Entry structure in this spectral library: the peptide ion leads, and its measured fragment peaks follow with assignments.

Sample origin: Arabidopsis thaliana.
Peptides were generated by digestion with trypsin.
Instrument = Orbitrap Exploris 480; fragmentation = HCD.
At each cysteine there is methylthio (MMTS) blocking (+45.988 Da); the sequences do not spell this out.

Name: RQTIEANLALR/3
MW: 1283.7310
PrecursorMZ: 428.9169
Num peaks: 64
120.0809 119
129.1024 115
130.0503 63
136.0762 63
137.7105 62
143.1183 74
157.1343 60 int. LA-CO
158.0928 156 y1-NH3
162.0955 61
164.6198 61
171.1009 59
175.1194 523 y1
179.6139 141
184.6063 156 b3-H2O++
185.1293 87 int. LA
186.0876 129 int. AN
187.1445 67
193.6121 73 b3++
200.1407 69 int. NL-CO
204.1346 68
227.1515 138
227.2959 689
228.1339 62 int. NL
233.1653 115
236.1561 303
250.1535 108 b4++
254.1513 89
271.1781 139 y2-NH3
276.6617 101
278.7010 61
285.1678 197 b2
288.2037 401 y2
299.1732 66 int. ANL
324.2015 65
329.1873 71
342.1903 88
358.2207 197 a3
359.2408 999 y3
368.2047 152 b3-H2O
386.2150 762 b3
455.2750 99
471.3051 260 a4
472.3245 508 y4
499.3005 427 b4
569.3417 190 y5-NH3
585.2201 67
586.3701 537 y5
596.2685 90
600.3470 198 a5
628.3426 954 b5
640.3801 264 y6-NH3
657.4070 213 y6
671.3870 168 a6
699.3809 381 b6
743.3392 126
751.4150 154
759.3323 113
768.4389 78 y7-H2O
769.4229 365 y7-NH3
785.4258 105 a7
786.4448 260 y7
813.4228 554 b7
843.8149 59
958.2036 60
Match confidence: high, 99%